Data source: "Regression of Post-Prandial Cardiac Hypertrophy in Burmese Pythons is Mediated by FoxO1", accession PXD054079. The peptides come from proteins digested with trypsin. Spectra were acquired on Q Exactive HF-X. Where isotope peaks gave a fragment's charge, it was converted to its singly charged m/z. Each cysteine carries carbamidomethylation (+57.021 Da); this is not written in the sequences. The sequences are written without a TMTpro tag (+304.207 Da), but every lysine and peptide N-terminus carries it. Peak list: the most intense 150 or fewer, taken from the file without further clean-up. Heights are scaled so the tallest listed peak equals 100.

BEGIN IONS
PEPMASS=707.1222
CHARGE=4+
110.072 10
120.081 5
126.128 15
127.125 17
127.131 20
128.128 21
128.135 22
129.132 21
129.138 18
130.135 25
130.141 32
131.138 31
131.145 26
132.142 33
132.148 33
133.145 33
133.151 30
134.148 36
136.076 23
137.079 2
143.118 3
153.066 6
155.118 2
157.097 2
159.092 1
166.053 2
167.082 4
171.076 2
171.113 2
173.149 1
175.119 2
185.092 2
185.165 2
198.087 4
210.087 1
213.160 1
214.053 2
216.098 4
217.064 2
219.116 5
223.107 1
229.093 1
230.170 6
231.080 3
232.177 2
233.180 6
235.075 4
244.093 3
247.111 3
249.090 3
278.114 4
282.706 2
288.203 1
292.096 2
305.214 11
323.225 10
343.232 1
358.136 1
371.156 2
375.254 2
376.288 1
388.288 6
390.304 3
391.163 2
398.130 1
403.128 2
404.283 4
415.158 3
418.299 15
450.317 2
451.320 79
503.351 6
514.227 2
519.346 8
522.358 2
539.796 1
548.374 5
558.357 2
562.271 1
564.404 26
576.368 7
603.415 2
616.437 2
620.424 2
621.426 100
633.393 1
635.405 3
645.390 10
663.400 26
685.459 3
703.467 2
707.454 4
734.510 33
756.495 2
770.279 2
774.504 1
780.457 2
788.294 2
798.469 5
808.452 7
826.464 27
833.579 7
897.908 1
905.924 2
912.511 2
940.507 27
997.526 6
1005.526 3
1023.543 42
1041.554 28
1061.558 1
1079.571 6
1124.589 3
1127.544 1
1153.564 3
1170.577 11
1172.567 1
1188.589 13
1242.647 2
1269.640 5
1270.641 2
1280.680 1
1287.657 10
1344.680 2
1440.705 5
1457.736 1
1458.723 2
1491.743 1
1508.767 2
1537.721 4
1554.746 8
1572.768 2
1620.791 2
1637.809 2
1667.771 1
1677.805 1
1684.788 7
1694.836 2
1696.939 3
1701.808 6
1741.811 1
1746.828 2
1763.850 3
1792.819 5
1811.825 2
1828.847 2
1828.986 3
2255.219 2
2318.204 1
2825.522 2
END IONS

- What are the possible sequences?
  LTGSYNTM[Oxidation]VGNNEGSM[Oxidation]VLGLK, 0.99

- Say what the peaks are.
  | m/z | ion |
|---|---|
| 126.13 | reporter ion |
| 127.13 | reporter ion |
| 127.13 | reporter ion |
| 128.13 | reporter ion |
| 128.14 | reporter ion |
| 129.13 | reporter ion |
| 129.14 | reporter ion |
| 130.14 | reporter ion |
| 130.14 | reporter ion |
| 131.14 | reporter ion |
| 131.15 | reporter ion |
| 132.14 | reporter ion |
| 132.15 | reporter ion |
| 133.15 | reporter ion |
| 133.15 | reporter ion |
| 134.15 | reporter ion |
| 136.08 | Y immonium |
| 137.08 | Y immonium M+1 |
| 143.12 | int. LG-CO |
| 157.10 | int. VG |
| 171.11 | int. LG |
| 185.17 | int. VL-CO |
| 198.09 | int. NT-H2O |
| 213.16 | int. VL |
| 216.10 | int. NT |
| 217.06 | int. SM[Oxidation]-H2O |
| 219.12 | int. M[Oxidation]V-CO |
| 229.09 | int. NN |
| 231.08 | int. TM[Oxidation]-H2O |
| 235.08 | int. SM[Oxidation] |
| 244.09 | int. NE |
| 247.11 | int. M[Oxidation]V |
| 249.09 | int. TM[Oxidation] |
| 278.11 | int. YN |
| 282.71 | y2++ |
| 292.10 | int. GSM[Oxidation] |
| 305.21 | tag ion |
| 358.14 | int. NNE |
| 390.30 | a1+ |
| 391.16 | int. GSM[Oxidation]V |
| 415.16 | int. GNNE |
| 418.30 | b1+ |
| 451.32 | y1+ |
| 519.35 | b2+ |
| 548.37 | a3+ |
| 558.36 | b3-H2O+ |
| 564.40 | y2+ |
| 576.37 | b3+ |
| 603.42 | y3-H2O+ |
| 621.43 | y3+ |
| 635.41 | a4+ |
| 645.39 | b4-H2O+ |
| 663.40 | b4+ |
| 734.51 | y4+ |
| 798.47 | a5+ |
| 808.45 | b5-H2O+ |
| 826.46 | b5+ |
| 833.58 | y5+ |
| 912.51 | a6+ |
| 940.51 | b6+ |
| 1023.54 | b7-H2O+ |
| 1041.55 | b7+ |
| 1124.59 | b8-CH4SO+ |
| 1170.58 | b8-H2O+ |
| 1188.59 | b8+ |
| 1269.64 | b9-H2O+ |
| 1270.64 | b9-H2O+ M+1 |
| 1280.68 | b10-CH4SO+ |
| 1287.66 | b9+ |
| 1344.68 | b10+ |
| 1440.71 | b11-H2O+ |
| 1458.72 | b11+ |
| 1508.77 | b12-CH4SO+ |
| 1554.75 | b12-H2O+ |
| 1572.77 | b12+ |
| 1637.81 | b13-CH4SO+ |
| 1684.79 | b13-NH3+ |
| 1694.84 | b14-CH4SO+ |
| 1701.81 | b13+ |
| 1741.81 | b14-NH3+ |
| 1828.85 | b15-NH3+ |

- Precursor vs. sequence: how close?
  That is an error of 0.0 ppm, since the calculated m/z is 707.1222.

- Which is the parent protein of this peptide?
  Sorting and assembly machinery component 50 homolog (SAMM50, A0A9F2KV54), residues 128 to 148.

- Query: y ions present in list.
  y1, y2, y3, y4 and y5.